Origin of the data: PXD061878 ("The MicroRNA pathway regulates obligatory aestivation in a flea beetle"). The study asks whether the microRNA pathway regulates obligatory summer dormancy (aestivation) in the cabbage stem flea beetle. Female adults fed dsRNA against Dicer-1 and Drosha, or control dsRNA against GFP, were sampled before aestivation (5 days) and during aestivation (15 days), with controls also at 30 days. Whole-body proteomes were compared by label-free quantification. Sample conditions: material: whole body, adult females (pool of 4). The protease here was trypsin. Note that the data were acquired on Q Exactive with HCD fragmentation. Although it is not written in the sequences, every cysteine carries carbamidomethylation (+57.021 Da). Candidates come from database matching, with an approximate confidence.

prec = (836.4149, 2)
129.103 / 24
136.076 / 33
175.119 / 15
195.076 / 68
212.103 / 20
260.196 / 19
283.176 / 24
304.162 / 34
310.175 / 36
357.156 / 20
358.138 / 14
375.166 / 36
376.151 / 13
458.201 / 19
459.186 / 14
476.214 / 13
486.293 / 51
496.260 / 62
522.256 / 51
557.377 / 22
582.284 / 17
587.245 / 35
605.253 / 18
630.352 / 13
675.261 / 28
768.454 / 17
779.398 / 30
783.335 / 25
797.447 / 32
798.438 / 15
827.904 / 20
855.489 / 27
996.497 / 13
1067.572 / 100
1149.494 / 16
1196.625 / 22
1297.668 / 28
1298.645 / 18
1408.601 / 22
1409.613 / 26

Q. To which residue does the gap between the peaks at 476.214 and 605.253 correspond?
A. The difference is 129.039, which corresponds to glutamate (E), residue mass 129.043.

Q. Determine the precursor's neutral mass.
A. 1670.815 Da, calculated as (m/z − 1.00728) × 2.

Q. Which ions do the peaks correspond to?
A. y1-H2O 129.10, immonium Y 136.08, b2-NH3 195.08, b2 212.10, y2 260.20, int. PGK 283.18, b3-H2O 357.16, b3-NH3 358.14, b3 375.17, b4-H2O 458.20, b4-NH3 459.19, b4 476.21, y4 486.29, int. PDSPGK 582.28, b5-H2O 587.25, b5 605.25, y7 768.45, y14++ 779.40, precursor-NH3++ 827.90, y8 855.49, y10 1067.57, y11 1196.63, y12 1297.67

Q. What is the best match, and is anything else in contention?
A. NPYTEPDSPGKPEIK
Confidence: 99%

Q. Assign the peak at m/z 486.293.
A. It is y4 at m/z 486.293: the last 4 residues (PEIK), charge 1+.

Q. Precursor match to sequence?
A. The error is 0.0 ppm relative to the theoretical m/z of 836.4149.

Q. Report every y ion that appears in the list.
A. y2, y4, y7, y8, y10, y11, y12 and y14.

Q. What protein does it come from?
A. non-specific serine/threonine protein kinase (PSYICH_LOCUS4557, A0A9P0CR31), residues 3944 to 3958.